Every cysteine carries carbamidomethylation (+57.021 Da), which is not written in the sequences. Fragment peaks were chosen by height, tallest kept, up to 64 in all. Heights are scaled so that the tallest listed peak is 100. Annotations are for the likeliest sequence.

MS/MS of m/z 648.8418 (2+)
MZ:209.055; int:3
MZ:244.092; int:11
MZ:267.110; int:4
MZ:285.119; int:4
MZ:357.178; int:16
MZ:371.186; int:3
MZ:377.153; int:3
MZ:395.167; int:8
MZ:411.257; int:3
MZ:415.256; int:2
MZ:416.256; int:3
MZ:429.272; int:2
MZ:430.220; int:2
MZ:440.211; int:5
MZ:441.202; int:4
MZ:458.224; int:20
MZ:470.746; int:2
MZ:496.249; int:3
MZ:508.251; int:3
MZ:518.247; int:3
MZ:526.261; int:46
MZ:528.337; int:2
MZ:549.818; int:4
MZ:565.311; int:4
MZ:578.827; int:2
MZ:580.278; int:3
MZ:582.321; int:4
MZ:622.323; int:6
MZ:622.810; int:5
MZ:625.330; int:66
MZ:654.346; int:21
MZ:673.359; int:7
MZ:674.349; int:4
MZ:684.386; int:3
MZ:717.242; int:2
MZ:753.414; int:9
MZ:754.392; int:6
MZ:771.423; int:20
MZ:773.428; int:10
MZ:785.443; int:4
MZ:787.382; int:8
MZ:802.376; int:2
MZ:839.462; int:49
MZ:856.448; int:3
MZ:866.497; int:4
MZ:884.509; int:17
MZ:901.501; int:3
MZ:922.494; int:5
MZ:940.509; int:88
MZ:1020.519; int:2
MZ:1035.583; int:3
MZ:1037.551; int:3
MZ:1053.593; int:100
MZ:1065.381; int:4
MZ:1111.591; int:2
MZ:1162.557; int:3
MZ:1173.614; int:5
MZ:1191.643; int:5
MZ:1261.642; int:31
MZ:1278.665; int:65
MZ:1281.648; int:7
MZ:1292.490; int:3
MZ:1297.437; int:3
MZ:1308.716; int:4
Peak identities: y2 +EH 285.119; y4 +LQ 526.261; y5 +V 625.330; y6 +K(+86.04) 839.462; y7 +T 940.509; y8 +L 1053.593; b2 +DQ 244.092; b3 +L 357.178; b4 +T 458.224; b6 +K(+86.04)V 771.423; b7 +L 884.509; y2-H2O 267.110; y3-H2O 395.167; y4-H2O 508.251; y7-H2O 922.494; y8-H2O 1035.583; y9-H2O++ 582.321; b4-H2O 440.211; b4-NH3 441.202; b5-H2O 654.346; b6-H2O 753.414; b6-NH3 754.392; b7-H2O 866.497; int LTK(+86.04)-H2O 411.257; int TK(+86.04)V 415.256; int LTK(+86.04) 429.272; int LTK(+86.04)V 528.337
Peptide: DQLTK(+86.04)VLQEH
Probability: 90%
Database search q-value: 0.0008; Taxon: Mus musculus; Neutral mass: 1295.669 Da

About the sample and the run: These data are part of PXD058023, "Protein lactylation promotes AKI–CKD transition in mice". The sample was sourced from Mus musculus. Conditions of this sample: material: kidney. The digestion used trypsin. Which instrument? timsTOF Pro. Where isotope peaks gave a fragment's charge, it was converted to its singly charged m/z.